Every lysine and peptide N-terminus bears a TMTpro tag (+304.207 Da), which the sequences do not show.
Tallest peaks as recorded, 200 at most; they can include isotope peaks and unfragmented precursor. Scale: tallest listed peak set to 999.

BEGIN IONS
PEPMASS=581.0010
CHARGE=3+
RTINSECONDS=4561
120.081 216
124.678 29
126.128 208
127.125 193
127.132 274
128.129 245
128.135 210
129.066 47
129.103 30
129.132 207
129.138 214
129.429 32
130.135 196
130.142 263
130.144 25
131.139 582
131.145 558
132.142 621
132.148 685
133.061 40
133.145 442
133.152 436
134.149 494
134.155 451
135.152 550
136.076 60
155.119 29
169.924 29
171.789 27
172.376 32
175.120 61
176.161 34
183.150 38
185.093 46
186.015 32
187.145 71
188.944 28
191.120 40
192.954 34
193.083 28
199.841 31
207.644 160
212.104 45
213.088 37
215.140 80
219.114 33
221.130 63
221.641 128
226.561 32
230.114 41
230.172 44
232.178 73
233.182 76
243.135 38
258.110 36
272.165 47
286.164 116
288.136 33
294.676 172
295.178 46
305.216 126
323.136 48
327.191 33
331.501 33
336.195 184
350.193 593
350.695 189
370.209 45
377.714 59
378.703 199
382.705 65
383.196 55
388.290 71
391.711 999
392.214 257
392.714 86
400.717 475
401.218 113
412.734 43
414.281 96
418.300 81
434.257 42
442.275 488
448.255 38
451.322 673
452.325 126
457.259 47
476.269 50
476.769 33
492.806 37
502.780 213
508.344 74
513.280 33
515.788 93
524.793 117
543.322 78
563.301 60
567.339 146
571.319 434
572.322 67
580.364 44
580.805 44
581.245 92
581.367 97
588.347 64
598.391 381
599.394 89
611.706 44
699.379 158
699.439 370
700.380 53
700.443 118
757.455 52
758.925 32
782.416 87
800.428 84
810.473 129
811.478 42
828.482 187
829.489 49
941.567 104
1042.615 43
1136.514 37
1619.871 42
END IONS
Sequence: HEQTLETFK
Conf.: almost certain
PTMs: only the fixed ones
Molecular formula: C66[13C]14H127N15[15N]4O23
Identified fragments: 391.711 b4-H2O++ | 132.148 tag reporter | 451.322 y1+ | 132.142 tag reporter | 350.193 b3++ | 131.139 tag reporter | 131.145 tag reporter | 135.152 tag reporter | 134.149 tag reporter | 442.275 b1+ | 400.717 b4++ | 134.155 tag reporter | 133.145 tag reporter | 133.152 tag reporter | 571.319 b2+ | 598.391 y2+ | 699.439 y3+ | 127.132 tag reporter | 130.142 tag reporter | 392.214 b4-H2O++ isotope | 128.129 tag reporter | 120.081 F immonium | 129.138 tag reporter | 128.135 tag reporter | 126.128 tag reporter | 129.132 tag reporter | 130.135 tag reporter | 127.125 tag reporter | 350.695 b3++ isotope | 828.482 y4+ | 699.379 b3+ | 810.473 y4-H2O+ | 221.641 b1++ | 305.216 whole tag | 452.325 y1+ isotope | 700.443 y3+ isotope | 286.164 b2++ | 401.218 b4++ isotope | 941.567 y5+ | 414.281 a1+ | 599.394 y2+ isotope | 782.416 b4-H2O+ | 392.714 b4-H2O++ 2nd isotope | 800.428 b4+ | 215.140 int TL | 543.322 a2+ | 187.145 int TL-CO | 572.322 b2+ isotope | 563.301 b7-H2O++ | 700.380 b3+ isotope | 829.489 y4+ isotope | 457.259 b5++ | 212.104 int QT-H2O | 1042.615 y6+ | 811.478 y4-H2O+ isotope | 230.114 int QT | 448.255 b5-H2O++ | 243.135 int LE | 258.110 int EQ | 130.144 tag reporter

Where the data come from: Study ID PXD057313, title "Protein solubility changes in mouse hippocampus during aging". Taxon: Mus musculus. Hippocampal tissue fractions run on short gels, in-gel trypsin digestion, TMT18-plex labelling, pooled, basic pH RP fractionation, nano C18 90 min gradient LC-MS/MS on Orbitrap Exploris 480, data-dependent HCD. Sample details: run type: fraction series; material: hippocampus; fraction: 40. Proteolysis: trypsin. MS/MS on Orbitrap Exploris 480, fragmentation by HCD.